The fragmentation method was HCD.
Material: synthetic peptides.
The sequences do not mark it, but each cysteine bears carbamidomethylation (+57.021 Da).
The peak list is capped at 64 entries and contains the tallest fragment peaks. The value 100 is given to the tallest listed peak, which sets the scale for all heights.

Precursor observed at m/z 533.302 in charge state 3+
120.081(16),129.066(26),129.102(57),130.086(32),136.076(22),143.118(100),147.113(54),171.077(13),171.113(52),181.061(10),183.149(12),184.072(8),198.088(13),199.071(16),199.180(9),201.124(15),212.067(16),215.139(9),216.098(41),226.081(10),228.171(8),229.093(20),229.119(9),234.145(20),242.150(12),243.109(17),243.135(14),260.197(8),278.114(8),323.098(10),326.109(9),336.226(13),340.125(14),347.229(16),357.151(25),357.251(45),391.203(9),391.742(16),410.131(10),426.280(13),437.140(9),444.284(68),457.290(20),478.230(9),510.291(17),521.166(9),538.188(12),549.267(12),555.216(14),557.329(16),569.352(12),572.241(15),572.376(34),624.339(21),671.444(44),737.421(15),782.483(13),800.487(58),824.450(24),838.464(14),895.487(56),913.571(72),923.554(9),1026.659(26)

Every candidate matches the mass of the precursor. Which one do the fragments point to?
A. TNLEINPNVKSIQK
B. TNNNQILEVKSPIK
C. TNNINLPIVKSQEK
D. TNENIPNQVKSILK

TNNNQILEVKSPIK, listed as B. A count of matched b and y ions gives 2 for A, 13 for B, 2 for C and 3 for D.

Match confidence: near certain
Peak labels: y1 at 147.113, y2 at 260.197, y3 at 357.251, y4 at 444.284, y5 at 572.376, y6 at 671.444, y6 2+ at 336.226, y7 at 800.487, y8 at 913.571, y8 2+ at 457.290, y9 at 1026.659, b2 at 216.098, b5 at 572.241, y1-H2O at 129.102, y1-NH3 at 130.086, y7-H2O at 782.483, y7-H2O 2+ at 391.742, y10-NH3 2+ at 569.352, b2-H2O at 198.088, b2-NH3 at 199.071, b5-NH3 at 555.216, EV-CO internal at 201.124, LE-CO internal at 215.139, VK internal at 228.171, NN internal at 229.093, EV internal at 229.119, QI internal at 242.150, NQ internal at 243.109, LE internal at 243.135, NNQ internal at 357.151